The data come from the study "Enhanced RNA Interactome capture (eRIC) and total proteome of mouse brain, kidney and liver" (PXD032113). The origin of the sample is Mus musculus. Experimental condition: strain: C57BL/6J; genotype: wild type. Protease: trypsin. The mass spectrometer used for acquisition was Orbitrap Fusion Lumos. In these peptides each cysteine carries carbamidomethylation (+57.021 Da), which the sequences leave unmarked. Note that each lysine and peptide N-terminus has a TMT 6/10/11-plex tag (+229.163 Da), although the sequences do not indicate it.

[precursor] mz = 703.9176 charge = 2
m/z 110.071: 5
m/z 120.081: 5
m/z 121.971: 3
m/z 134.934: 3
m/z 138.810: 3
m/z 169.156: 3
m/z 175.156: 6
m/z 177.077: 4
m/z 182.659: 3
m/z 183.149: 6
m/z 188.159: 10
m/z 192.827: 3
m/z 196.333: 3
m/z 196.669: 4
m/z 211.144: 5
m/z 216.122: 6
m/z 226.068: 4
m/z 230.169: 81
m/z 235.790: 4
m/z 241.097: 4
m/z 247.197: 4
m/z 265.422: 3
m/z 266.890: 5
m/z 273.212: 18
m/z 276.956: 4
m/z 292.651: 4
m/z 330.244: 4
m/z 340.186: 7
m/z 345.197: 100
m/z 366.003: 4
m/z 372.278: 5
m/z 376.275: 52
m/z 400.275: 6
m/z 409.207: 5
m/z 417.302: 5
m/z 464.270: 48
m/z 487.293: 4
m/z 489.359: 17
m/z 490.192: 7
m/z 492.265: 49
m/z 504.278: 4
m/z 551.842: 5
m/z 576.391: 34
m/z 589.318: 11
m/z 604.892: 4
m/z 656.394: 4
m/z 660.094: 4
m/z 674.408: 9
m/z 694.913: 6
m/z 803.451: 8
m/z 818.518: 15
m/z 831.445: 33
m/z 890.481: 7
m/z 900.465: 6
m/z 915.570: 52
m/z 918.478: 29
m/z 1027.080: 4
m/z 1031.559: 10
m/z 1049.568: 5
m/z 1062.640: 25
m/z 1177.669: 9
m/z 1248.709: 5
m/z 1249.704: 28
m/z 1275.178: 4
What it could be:
- DFPLESIK - 99%
Modified residues: only the fixed ones
Calculated monoisotopic mass: 1405.8223 Da
Precursor error: -1.1 ppm
Share of listed intensity explained: 72%
Bonds covered: 6 of 7
Species: Mus musculus
Order not fixed by the main ion series: L4-E5
Annotated peaks: [(120.081, "immonium F"), (183.149, "internal PL-CO"), (211.144, "internal PL"), (230.169, "whole tag"), (340.186, "internal PLE"), (345.197, "b1"), (376.275, "y1"), (464.270, "a2"), (489.359, "y2"), (492.265, "b2"), (576.391, "y3"), (589.318, "b3"), (694.913, "prec-H2O²⁺"), (803.451, "a5"), (818.518, "y5"), (831.445, "b5"), (890.481, "a6"), (900.465, "b6-H2O"), (915.570, "y6"), (918.478, "b6"), (1031.559, "b7"), (1062.640, "y7")]